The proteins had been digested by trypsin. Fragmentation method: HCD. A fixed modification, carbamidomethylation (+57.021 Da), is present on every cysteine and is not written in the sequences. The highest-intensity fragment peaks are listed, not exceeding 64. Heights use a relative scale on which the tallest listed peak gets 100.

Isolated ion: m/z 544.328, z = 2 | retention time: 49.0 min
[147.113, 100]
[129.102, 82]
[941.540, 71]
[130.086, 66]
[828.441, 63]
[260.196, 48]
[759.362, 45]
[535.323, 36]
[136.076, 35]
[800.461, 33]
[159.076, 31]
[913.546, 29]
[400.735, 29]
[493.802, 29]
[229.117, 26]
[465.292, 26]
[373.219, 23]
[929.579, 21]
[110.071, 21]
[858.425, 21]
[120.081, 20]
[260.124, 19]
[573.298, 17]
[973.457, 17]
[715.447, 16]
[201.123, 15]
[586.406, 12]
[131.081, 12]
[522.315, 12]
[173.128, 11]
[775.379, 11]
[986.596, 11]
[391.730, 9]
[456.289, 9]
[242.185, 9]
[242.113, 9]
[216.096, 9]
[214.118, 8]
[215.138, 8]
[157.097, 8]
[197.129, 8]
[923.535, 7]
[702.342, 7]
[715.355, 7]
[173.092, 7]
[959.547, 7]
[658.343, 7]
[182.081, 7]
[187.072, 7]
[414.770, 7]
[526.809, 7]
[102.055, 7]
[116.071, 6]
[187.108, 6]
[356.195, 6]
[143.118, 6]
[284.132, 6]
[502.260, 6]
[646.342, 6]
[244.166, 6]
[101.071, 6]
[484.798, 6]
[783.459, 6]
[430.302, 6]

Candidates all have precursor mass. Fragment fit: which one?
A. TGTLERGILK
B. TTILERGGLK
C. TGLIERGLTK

TGTLERGILK, option A. Number of matched b and y ions: 13 for A, 5 for B and 7 for C.

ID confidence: 99%
Matched peaks: y(1) 147.11; y(1)-H2O 129.10; b(9) 941.54; y(1)-NH3 130.09; y(2) 260.20; p-H2O^2+ 535.32; b(2) 159.08; a(9) 913.55; y(9)^2+ 493.80; y(8)^2+ 465.29; y(8) 929.58; b(3) 260.12; y(6) 715.45; y(5) 586.41; a(2) 131.08; y(9) 986.60; y(8)-H2O^2+ 456.29; y(2)-H2O 242.19; b(3)-H2O 242.11; internal TL 215.14; internal TL-H2O 197.13; b(9)-H2O 923.54; y(7)^2+ 414.77; Imm-E 102.06; y(9)-H2O^2+ 484.80; y(4) 430.30